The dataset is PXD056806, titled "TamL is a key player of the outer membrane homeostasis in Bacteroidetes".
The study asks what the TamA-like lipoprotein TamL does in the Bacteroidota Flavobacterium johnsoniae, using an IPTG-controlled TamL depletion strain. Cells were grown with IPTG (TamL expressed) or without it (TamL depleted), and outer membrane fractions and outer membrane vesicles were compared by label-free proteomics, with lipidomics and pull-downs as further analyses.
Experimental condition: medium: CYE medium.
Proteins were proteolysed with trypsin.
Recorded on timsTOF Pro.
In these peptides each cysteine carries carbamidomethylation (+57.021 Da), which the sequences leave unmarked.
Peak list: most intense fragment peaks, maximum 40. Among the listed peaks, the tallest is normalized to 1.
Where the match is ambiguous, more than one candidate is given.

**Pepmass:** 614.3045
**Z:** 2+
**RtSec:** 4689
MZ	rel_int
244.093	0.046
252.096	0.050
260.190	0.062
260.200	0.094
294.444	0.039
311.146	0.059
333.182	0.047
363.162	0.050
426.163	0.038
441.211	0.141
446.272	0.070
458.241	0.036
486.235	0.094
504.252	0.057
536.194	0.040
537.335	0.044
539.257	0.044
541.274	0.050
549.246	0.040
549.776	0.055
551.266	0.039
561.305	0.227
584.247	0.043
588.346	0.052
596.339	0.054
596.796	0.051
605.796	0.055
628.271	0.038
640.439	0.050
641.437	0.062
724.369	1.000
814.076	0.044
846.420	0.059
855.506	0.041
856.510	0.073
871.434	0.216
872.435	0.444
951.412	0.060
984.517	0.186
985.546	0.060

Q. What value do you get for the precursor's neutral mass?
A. Multiplying (m/z − 1.00728) by 2 gives a neutral mass of 1226.594 Da.

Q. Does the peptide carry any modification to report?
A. Negative.

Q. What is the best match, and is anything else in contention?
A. ENLFYDWLK (prob. 99%)

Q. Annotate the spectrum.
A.
y2 +LK: 260.200
y3 +W: 446.272
y4 +D: 561.305
y5 +Y: 724.369
y6 +F: 871.434
y7 +L: 984.517
y8++ +N: 549.776
b2 +EN: 244.093
b4 +LF: 504.252
y8-NH3++: 541.274
b4-H2O: 486.235
p-NH3++: 605.796
int FYD: 426.163

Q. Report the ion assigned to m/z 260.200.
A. m/z 260.200 is y2: the last 2 residues (LK), charge 1+.